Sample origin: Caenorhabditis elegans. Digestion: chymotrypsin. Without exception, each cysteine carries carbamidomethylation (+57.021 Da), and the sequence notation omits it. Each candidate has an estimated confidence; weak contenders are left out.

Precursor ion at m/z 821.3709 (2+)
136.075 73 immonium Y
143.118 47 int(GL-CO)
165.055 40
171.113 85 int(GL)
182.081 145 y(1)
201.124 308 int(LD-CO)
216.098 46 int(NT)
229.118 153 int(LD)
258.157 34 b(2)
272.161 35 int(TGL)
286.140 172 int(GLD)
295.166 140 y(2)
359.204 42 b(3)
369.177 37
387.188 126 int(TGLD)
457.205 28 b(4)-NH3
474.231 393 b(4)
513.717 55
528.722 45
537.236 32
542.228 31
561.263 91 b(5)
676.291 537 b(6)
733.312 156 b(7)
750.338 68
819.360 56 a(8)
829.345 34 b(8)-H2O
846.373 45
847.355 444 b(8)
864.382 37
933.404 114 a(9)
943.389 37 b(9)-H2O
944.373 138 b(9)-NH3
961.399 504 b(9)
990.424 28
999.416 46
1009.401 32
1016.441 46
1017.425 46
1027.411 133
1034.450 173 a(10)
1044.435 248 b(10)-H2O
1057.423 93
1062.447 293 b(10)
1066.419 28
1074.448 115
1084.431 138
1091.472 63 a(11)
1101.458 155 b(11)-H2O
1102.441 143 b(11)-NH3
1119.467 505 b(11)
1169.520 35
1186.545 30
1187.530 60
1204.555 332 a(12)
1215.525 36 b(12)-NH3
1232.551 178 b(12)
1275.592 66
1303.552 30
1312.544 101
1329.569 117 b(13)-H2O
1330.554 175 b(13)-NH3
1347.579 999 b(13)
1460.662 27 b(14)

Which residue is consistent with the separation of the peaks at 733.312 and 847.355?
The two peaks differ by 114.043; this matches asparagine (N), residue mass 114.043.

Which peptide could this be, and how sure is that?
1. RTTDSDGNNTGLDLY	99%